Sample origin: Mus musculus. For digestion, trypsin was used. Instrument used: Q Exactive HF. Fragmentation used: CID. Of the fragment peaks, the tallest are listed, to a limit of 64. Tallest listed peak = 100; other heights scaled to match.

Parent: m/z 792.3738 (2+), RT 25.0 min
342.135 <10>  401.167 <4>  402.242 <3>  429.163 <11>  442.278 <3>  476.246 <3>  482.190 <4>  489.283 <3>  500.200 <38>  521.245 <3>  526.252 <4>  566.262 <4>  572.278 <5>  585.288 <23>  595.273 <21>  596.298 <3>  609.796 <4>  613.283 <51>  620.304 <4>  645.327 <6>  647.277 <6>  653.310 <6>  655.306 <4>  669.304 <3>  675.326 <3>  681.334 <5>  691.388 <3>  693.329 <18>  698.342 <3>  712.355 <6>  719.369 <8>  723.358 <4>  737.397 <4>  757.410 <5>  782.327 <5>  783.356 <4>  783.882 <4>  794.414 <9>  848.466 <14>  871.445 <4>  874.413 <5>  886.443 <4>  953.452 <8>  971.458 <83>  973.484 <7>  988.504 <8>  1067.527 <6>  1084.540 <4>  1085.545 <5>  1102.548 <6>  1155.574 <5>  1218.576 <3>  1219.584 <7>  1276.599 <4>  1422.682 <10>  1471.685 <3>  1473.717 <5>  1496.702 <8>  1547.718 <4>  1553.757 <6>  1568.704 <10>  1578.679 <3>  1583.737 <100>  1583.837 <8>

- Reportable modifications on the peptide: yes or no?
  The answer is no.

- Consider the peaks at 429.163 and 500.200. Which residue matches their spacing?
  The two peaks differ by 71.037; this matches alanine (A), residue mass 71.037.

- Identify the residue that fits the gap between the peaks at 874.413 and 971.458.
  Subtraction gives 97.045, which matches the residue mass of proline (P) (97.053).

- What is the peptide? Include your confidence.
  #1 SPDEALPGGLGSHSPY [firm, 99%]

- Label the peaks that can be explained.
  401.167 = a4, 429.163 = b4, 482.190 = b5-H2O, 500.200 = b5, 526.252 = internal-PDEAL, 585.288 = a6, 595.273 = b6-H2O, 609.796 = b13++, 613.283 = b6, 647.277 = y6, 653.310 = b14++, 783.356 = p-H2O++, 874.413 = y9, 953.452 = y10-H2O, 971.458 = y10, 1084.540 = y11, 1085.545 = y11 isotope, 1155.574 = y12, 1218.576 = b13, 1496.702 = y15, 1583.737 = p

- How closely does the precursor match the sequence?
  By calculation the m/z is 792.3705, which means an error of +4.2 ppm.